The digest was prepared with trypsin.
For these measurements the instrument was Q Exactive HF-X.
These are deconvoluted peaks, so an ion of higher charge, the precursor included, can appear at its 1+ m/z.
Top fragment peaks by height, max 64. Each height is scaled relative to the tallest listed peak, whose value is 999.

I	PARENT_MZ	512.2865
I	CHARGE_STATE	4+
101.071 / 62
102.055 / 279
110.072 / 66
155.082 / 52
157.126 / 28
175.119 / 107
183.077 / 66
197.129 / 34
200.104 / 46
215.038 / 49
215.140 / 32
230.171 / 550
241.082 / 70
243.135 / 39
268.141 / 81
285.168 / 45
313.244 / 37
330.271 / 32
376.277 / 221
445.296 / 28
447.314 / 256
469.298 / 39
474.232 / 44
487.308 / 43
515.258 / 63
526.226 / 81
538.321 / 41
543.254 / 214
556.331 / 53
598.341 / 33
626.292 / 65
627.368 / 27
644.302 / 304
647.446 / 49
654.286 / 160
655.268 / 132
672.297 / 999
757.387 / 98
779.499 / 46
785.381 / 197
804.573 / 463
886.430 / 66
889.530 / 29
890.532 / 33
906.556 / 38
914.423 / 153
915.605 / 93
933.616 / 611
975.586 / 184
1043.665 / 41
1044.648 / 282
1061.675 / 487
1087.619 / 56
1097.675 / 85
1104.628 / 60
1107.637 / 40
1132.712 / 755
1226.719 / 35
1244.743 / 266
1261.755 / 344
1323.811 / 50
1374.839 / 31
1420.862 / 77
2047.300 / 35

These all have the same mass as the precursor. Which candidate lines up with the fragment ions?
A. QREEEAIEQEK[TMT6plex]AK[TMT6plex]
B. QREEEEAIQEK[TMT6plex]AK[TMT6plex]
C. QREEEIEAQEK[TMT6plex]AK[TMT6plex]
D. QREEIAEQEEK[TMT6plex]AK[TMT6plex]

QREEEIEAQEK[TMT6plex]AK[TMT6plex], candidate C. Count of matched b and y ions: 9 for A, 9 for B, 13 for C and 6 for D.

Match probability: 99%
Fragment matches: 672.297 (b5) | 1132.712 (y6) | 933.616 (y4) | 230.171 (cleaved tag) | 1061.675 (y5) | 804.573 (y3) | 1261.755 (y7) | 644.302 (a5) | 1044.648 (y5-NH3) | 102.055 (Imm-E) | 447.314 (y2) | 376.277 (y1) | 543.254 (b4) | 785.381 (b6) | 654.286 (b5-H2O) | 914.423 (b7) | 655.268 (b5-NH3) | 757.387 (a6) | 915.605 (y4-H2O) | 268.141 (b2-NH3) | 526.226 (b4-NH3) | 886.430 (a7) | 515.258 (a4) | 101.071 (a1) | 200.104 (internal AQ) | 285.168 (b2) | 487.308 (internal EK[TMT6plex]) | 1043.665 (y5-H2O) | 469.298 (internal EK[TMT6plex]-H2O) | 243.135 (internal EI) | 215.140 (internal EI-CO) | 1374.839 (y8)